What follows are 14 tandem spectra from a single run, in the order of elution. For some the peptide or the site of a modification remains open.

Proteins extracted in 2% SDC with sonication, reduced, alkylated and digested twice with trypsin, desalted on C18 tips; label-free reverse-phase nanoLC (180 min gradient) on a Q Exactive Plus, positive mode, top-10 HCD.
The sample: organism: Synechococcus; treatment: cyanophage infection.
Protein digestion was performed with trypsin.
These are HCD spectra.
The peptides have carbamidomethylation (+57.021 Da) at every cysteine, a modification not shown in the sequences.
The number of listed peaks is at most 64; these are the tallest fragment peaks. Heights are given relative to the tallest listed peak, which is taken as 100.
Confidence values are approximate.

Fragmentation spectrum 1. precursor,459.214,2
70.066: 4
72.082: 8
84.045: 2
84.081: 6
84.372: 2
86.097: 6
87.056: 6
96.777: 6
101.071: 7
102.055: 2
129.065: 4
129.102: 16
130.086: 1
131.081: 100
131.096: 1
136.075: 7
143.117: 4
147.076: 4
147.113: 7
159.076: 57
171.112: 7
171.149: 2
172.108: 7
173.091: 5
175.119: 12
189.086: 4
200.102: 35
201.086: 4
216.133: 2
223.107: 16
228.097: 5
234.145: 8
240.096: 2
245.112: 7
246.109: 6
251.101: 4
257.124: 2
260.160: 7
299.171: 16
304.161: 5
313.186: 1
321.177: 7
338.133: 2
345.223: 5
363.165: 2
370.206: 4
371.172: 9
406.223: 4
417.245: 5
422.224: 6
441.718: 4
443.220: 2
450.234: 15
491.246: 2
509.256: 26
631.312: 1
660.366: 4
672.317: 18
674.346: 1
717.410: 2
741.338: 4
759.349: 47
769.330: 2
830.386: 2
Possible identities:
1. SASYSTSSK (99%)
Residues whose order the peaks leave open: none
Labelled peaks:
a2: 131.081
b2: 159.076
y7: 759.349
y5: 509.256
y6: 672.317
y1-H2O: 129.102
int(SY-CO): 223.107
y7-H2O²⁺: 371.172
y2: 234.145
Imm-Y: 136.075
y1: 147.113
y3: 321.177
b3: 246.109
Imm-K-NH3: 84.081
y4: 422.224
b3-H2O: 228.097
int(SY): 251.101
int(ST): 189.086
y7-H2O: 741.338
y5-H2O: 491.246
y8: 830.386
int(SYS): 338.133
y2-H2O: 216.133
y1-NH3: 130.086

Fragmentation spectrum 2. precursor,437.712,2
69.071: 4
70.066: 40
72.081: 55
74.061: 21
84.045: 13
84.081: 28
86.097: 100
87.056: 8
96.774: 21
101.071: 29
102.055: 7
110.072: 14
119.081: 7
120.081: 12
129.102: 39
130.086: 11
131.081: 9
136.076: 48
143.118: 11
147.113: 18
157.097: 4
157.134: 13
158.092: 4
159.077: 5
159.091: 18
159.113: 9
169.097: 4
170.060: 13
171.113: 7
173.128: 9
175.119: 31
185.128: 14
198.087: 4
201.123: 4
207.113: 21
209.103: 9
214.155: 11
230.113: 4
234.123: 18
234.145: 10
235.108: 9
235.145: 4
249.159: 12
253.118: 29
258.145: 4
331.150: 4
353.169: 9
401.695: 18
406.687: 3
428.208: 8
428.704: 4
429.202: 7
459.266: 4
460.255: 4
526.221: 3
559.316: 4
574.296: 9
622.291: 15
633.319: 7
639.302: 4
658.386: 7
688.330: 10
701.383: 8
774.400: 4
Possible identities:
1. WNDAVNR (95%)
Residues whose order the peaks leave open: A4-N6
Labelled peaks:
Imm-V: 72.081
y1: 175.119
Imm-W: 159.091
y6: 688.330
y5: 574.296
Imm-N: 87.056
prec-NH3²⁺: 429.202
y1-NH3: 158.092
y4: 459.266
prec-H2O²⁺: 428.704

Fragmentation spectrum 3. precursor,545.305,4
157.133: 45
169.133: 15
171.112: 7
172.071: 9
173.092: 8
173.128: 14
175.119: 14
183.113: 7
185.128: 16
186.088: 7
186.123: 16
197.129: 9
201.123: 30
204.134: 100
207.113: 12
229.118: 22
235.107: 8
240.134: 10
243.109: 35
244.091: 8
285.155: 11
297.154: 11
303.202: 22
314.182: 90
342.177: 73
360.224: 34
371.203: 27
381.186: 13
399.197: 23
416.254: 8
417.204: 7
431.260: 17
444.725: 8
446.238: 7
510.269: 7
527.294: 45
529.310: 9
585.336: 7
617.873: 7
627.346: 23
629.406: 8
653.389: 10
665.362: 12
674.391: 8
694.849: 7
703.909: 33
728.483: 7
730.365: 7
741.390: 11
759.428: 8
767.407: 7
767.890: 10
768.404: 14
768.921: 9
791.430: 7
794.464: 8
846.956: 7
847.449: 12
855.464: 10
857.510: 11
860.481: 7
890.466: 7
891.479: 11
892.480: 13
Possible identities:
1. ALNGIQLDKDLAGKNPNPTAK (90%)
Residues whose order the peaks leave open: A1-L2, N3-I5, L7-K14, P16-N17, P18-K21
Labelled peaks:
y6²⁺: 314.182
a2: 157.133
y2-NH3: 201.123
y7²⁺: 371.203
y6: 627.346
b2: 185.128
y19³⁺: 665.362
int(LNG): 285.155
y7: 741.390
y16²⁺: 855.464
y4: 416.254
y16-NH3²⁺: 846.956
y15²⁺: 791.430

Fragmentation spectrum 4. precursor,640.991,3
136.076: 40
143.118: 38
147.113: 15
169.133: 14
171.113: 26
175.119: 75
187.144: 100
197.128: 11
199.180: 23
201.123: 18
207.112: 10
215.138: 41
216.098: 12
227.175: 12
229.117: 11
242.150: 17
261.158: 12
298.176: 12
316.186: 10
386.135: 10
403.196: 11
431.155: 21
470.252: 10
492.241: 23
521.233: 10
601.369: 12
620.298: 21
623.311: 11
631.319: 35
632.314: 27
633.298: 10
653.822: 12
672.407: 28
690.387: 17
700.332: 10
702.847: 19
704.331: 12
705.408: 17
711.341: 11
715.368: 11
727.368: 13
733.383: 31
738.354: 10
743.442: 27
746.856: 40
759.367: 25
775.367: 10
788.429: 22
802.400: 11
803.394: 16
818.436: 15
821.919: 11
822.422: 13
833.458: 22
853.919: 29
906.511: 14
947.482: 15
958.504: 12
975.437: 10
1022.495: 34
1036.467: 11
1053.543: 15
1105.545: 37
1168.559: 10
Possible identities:
1. TLTIADNGIGM[+15.9949]TADEVKR (90%)
Residues whose order the peaks leave open: T1-L2, N7-I9, G10-M11, T12-K17
Labelled peaks:
a2: 187.144
y1: 175.119
b2: 215.138
y14²⁺: 746.856
y9: 1022.495
y16²⁺: 853.919
y15²⁺: 803.394
y7: 818.436
y16-CH4SO²⁺ 13C: 822.422
y12²⁺: 653.822
b3-H2O: 298.176
b2-H2O: 197.128
y16-CH4SO²⁺: 821.919
y13²⁺: 711.341
b3: 316.186

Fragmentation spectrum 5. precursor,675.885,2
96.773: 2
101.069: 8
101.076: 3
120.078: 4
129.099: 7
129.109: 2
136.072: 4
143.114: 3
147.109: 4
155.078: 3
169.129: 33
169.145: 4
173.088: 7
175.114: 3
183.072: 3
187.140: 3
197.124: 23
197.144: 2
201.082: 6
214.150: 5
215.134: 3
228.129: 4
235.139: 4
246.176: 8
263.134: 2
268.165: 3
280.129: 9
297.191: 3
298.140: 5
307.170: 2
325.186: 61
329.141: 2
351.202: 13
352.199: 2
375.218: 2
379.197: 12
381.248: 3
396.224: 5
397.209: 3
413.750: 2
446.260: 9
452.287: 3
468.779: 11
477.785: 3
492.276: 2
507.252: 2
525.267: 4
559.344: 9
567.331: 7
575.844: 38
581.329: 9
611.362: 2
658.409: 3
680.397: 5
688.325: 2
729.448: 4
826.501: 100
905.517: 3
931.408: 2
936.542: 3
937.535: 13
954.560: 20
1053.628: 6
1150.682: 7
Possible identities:
1. EAPVQPAVIAEVK (99%)
Residues whose order the peaks leave open: E11-K13
Labelled peaks:
y8: 826.501
int(PVQ): 325.186
y11²⁺: 575.844
y9: 954.560
y9-NH3: 937.535
b4-H2O: 379.197
y9-H2O²⁺: 468.779
b3-H2O: 280.129
y5: 559.344
y4: 446.260
int(PAVIAE): 581.329
y11: 1150.682
y11-NH3²⁺: 567.331
y10: 1053.628
b3: 298.140
int(APVQ): 396.224
y7: 729.448
b5: 525.267
int(APV): 268.165
y9²⁺: 477.785
b4: 397.209
y6: 658.409
int(PAVI): 381.248
int(PAVIA): 452.287
b9: 905.517
y9-H2O: 936.542
b5-H2O: 507.252
y8²⁺: 413.750
y3: 375.218
y12²⁺: 611.362

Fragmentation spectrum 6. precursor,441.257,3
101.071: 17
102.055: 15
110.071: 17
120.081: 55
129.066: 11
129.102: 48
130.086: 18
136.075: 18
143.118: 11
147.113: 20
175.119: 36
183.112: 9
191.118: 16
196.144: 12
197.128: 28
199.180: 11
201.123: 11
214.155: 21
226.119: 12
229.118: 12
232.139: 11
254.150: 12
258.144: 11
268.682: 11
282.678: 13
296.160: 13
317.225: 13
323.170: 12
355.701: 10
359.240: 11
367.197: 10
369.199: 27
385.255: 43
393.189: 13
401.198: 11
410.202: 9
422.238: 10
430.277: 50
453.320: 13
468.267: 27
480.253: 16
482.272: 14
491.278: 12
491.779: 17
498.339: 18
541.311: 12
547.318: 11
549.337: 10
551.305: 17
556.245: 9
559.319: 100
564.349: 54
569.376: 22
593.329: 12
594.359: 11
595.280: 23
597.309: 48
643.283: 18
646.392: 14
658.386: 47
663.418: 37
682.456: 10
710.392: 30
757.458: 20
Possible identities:
1. QIVGTLLEVHGR (99%)
Residues whose order the peaks leave open: Q1-V3, G4-L6
Labelled peaks:
y5: 597.309
y1: 175.119
y6: 710.392
y4: 468.267
y3: 369.199
a2: 214.155
Imm-H: 110.071
a1: 101.071
Imm-E: 102.055
y9-H2O²⁺: 482.272
y9²⁺: 491.278
y2: 232.139
b6-H2O: 594.359
int(VGT): 258.144
y6²⁺: 355.701
Looks chimeric with: KLPPQVVEAALR, charge 3, m/z 440.94; its peaks: y3 359.240, y4 430.277, y5 559.319, b5 564.349, y6 658.386, b6 663.418, y7 757.458

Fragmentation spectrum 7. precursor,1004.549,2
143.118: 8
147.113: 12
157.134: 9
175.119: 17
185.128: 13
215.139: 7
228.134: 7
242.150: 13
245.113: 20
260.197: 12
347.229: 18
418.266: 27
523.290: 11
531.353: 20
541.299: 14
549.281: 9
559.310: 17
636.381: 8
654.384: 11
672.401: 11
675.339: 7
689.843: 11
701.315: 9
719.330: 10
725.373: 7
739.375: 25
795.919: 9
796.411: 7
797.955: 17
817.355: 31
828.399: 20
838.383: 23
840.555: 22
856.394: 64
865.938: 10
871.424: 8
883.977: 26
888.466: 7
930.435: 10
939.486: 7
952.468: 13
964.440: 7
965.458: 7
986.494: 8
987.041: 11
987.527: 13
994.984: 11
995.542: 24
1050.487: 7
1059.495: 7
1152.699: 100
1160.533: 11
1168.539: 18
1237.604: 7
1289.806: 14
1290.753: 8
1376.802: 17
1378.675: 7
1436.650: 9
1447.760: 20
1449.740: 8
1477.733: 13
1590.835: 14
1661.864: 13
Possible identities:
1. LQGDFASHPSQPLVIASLK (99%)
Residues whose order the peaks leave open: L1-Q2, G3-D4, F5-A6, P9-Q11, P12-L13
Labelled peaks:
y11: 1152.699
b8: 856.394
y4: 418.266
y17²⁺: 883.977
b14²⁺: 739.375
prec-H2O²⁺: 995.542
b8-H2O: 838.383
y8: 840.555
a8: 828.399
y5: 531.353
b11: 1168.539
y3: 347.229
y13: 1376.802
y15²⁺: 797.955
b15: 1590.835
b16: 1661.864
b14: 1477.733
b2: 242.150
int(IA): 185.128
y1: 147.113
y2: 260.197
b13²⁺: 689.843
int(PSQPL): 523.290
b7: 719.330
b17-H2O²⁺: 865.938
b15²⁺: 795.919
int(IA-CO): 157.134
a14: 1449.740
y12-H2O²⁺: 636.381
y18-NH3²⁺: 939.486
b13: 1378.675

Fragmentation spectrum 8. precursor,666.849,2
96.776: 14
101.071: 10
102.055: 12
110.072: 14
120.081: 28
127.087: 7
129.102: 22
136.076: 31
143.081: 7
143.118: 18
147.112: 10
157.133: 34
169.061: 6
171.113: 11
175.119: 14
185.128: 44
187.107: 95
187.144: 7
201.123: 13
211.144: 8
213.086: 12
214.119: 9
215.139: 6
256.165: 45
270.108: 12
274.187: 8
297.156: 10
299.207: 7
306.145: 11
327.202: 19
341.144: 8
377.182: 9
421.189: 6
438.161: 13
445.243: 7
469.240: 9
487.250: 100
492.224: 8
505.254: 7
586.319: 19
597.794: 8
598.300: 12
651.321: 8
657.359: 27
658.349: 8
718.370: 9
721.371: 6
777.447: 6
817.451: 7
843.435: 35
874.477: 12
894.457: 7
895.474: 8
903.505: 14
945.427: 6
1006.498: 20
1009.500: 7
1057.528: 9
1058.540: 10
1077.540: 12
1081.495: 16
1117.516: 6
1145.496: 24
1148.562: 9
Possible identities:
1. ALAAYWAVPGADK (99%)
Residues whose order the peaks leave open: A1-L2, P9-D12
Labelled peaks:
y5: 487.250
b3: 256.165
b2: 185.128
y8: 843.435
a2: 157.133
Imm-Y: 136.076
y7: 657.359
y1-H2O: 129.102
y9: 1006.498
b4: 327.202
y6: 586.319
int(AV-CO): 143.118
y10: 1077.540
int(AAY): 306.145
int(AV): 171.113
y1: 147.112
y5-H2O: 469.240
y11: 1148.562
int(PGAD): 341.144
int(AAYW): 492.224
a4: 299.207
int(AA): 143.081
int(AYW): 421.189

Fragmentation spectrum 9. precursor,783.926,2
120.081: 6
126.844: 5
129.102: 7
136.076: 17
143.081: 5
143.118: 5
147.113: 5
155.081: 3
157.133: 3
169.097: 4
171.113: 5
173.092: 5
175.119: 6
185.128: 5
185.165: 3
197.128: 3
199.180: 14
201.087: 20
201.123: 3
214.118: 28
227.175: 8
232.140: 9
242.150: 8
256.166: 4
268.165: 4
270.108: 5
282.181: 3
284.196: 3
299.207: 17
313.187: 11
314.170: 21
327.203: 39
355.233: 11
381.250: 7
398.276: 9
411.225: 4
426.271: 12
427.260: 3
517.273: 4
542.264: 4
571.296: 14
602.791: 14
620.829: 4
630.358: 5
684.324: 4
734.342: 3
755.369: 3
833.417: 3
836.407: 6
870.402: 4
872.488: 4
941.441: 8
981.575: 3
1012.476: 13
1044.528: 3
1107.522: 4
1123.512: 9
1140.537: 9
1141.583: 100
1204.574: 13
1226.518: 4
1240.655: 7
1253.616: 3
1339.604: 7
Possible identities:
1. AAALVPGDELIAVDGR (99%)
Residues whose order the peaks leave open: G7-D8, E9-L10, A12-D14
Labelled peaks:
y11: 1141.583
b4: 327.203
b3: 214.118
a4: 299.207
int(LI-CO): 199.180
y11²⁺: 571.296
b5: 426.271
int(AALV): 355.233
a5: 398.276
y2: 232.140
int(LI): 227.175
y12: 1240.655
int(ALVP): 381.250
y1: 175.119
int(AV-CO): 143.118
b2: 143.081
int(AV): 171.113
y6: 630.358
int(PGD): 270.108
int(AL): 185.128
int(AAL): 256.166
y5: 517.273
y12²⁺: 620.829
y8: 872.488
int(PG): 155.081
int(AL-CO): 157.133
y10: 1044.528
int(ALV): 284.196
int(VP): 197.128

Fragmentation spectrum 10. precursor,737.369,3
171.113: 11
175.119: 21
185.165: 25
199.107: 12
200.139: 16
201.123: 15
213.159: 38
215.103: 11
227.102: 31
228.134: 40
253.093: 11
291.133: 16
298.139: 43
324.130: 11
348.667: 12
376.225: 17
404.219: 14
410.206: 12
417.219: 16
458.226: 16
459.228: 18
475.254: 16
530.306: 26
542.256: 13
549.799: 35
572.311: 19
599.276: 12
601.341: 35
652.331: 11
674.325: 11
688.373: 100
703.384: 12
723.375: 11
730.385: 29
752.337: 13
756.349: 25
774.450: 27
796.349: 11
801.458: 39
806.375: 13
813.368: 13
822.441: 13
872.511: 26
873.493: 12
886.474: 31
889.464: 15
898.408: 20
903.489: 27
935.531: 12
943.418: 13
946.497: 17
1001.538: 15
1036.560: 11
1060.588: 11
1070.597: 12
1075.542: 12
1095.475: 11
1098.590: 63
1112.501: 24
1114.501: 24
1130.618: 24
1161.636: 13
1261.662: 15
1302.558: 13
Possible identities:
1. VDPSSGNVGPMAPEAISALQNR (99%)
Residues whose order the peaks leave open: V1-D2, P3-V8, P10-A12, E14-A15, Q20-N21
Labelled peaks:
y6: 688.373
y10: 1098.590
int(APE): 298.139
y7: 801.458
y10²⁺: 549.799
y5: 601.341
y4: 530.306
b8: 756.349
b12: 1112.501
y1: 175.119
y3: 417.219
y9: 1001.538
b9: 813.368
int(PSSGNV): 542.256
b12-NH3: 1095.475
b2: 215.103
b9-NH3: 796.349

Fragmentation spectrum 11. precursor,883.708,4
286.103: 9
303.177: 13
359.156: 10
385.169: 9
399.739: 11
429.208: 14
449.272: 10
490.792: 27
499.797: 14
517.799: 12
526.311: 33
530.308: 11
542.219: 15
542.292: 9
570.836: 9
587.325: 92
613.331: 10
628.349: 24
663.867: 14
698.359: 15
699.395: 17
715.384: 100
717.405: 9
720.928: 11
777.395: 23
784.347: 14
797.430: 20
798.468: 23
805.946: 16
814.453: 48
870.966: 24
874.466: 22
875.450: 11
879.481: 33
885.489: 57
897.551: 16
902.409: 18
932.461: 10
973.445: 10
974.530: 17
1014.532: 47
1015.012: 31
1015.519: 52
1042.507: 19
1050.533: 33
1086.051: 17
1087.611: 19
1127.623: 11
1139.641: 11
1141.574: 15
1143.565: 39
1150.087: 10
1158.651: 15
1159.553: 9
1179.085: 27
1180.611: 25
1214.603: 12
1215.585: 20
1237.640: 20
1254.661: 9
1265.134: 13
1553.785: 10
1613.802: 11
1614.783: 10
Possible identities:
1. M[+15.9949]K[+42.0106]SVVTTVVTAADAAGRFPSQNDLEAVQGNIQR (45%)
2. [+42.0106]-M[+15.9949]KSVVTTVVTAADAAGRFPSQNDLEAVQGNIQR (45%)
Same sequence; the site is what is uncertain.
Labelled peaks for the leading candidate:
y6: 715.384
y5: 587.325
y8: 885.489
b20-H2O²⁺: 1015.519
y7: 814.453
y9: 1014.532
y21²⁺: 1143.565
y19²⁺: 1050.533
y18²⁺: 1015.012
y22²⁺: 1179.085
y14-H2O²⁺: 777.395
y7-NH3: 797.430
y20²⁺: 1086.051
int(PSQND): 542.219
y6-NH3: 698.359
y2: 303.177
y24²⁺: 1265.134
y23²⁺: 1214.603
y10: 1127.623
y4: 530.308
int(TAAD): 359.156

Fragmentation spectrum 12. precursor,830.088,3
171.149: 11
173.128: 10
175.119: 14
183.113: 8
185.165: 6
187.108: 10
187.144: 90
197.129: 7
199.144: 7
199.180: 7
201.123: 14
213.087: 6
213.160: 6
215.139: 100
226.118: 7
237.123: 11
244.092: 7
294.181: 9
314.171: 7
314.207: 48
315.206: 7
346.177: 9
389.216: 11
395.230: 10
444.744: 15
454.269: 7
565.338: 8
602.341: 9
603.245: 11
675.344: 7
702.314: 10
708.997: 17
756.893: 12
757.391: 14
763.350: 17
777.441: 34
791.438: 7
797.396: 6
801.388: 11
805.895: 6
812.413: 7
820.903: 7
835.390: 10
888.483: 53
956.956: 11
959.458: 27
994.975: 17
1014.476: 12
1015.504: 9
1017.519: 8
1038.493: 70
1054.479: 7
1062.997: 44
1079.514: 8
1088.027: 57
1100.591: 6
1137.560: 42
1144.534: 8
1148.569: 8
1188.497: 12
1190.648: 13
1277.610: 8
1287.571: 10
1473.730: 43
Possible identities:
1. TLVVSAGYSHPVEMEPPEGITFK (99%)
Residues whose order the peaks leave open: T1-L2, G7-Y8, P11-V12, P16-E18, G19-I20, F22-K23
Labelled peaks:
b2: 215.139
a2: 187.144
y19²⁺: 1038.493
y20²⁺: 1088.027
y8: 888.483
b3: 314.207
y13: 1473.730
y21²⁺: 1137.560
y17²⁺: 959.458
y18²⁺: 994.975
y8²⁺: 444.744
int(VV-CO): 171.149
int(VS): 187.108
y3: 395.230
y2: 294.181
y9: 1017.519
y10: 1148.569
y20-NH3²⁺: 1079.514
y5: 565.338
y11: 1277.610
b8: 791.438
int(VV): 199.144
b2-H2O: 197.129
int(LV): 213.160
int(LV-CO): 185.165
y14²⁺: 805.895

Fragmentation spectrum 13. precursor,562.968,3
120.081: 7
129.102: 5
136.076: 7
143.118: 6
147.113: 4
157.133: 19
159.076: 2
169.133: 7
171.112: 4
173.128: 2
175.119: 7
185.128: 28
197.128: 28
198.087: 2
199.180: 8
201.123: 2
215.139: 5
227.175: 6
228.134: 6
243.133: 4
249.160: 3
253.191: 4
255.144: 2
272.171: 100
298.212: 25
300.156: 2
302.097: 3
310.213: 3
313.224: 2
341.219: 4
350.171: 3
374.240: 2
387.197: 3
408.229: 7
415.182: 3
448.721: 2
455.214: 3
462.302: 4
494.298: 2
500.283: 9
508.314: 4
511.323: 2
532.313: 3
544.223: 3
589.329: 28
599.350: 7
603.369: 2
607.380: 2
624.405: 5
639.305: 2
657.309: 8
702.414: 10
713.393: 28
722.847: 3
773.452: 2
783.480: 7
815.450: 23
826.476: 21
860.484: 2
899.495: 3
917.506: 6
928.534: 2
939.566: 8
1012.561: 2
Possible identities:
1. IEDGELIGSALGSAGGLK (99%)
Residues whose order the peaks leave open: I1-E2, D3-G4, S13-A14, G15-L17
Labelled peaks:
y7: 589.329
y8: 702.414
b6: 657.309
y11: 917.506
y1-H2O: 129.102
a2: 215.139
y1: 147.113
b2: 243.133
y6: 532.313
y11-H2O: 899.495
b5: 544.223
b4: 415.182
y9: 773.452
y4: 374.240
y10: 860.484

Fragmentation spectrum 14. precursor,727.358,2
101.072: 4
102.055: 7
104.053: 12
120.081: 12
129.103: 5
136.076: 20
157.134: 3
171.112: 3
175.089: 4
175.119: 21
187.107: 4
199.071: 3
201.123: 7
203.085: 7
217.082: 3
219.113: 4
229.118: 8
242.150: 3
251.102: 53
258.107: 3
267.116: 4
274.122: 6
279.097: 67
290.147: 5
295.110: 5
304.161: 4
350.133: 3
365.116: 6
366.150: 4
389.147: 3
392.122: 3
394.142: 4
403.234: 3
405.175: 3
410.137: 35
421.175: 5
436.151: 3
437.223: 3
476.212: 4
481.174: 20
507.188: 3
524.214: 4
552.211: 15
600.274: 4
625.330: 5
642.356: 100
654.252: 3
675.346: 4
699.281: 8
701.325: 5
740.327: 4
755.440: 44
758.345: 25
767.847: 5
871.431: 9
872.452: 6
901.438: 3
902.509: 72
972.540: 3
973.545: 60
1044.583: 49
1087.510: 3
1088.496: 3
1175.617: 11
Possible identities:
1. DYMAAFLPQIER (99%)
Residues whose order the peaks leave open: D1-Y2, P8-I10
Labelled peaks:
y5: 642.356
y7: 902.509
b2: 279.097
y8: 973.545
a2: 251.102
y9: 1044.583
y6: 755.440
b3: 410.137
y1: 175.119
b4: 481.174
Imm-Y: 136.076
b5: 552.211
Imm-M: 104.053
Imm-F: 120.081
y10: 1175.617
b6: 699.281
int(MA): 203.085
Imm-E: 102.055
int(MAA): 274.122
y5-NH3: 625.330
int(YM): 295.110
int(AAF): 290.147
int(MA-CO): 175.089
a5: 524.214
int(YM-CO): 267.116
y2: 304.161
int(YMA): 366.150
Imm-Q: 101.072
int(AF): 219.113
int(QI): 242.150
int(AAFL): 403.234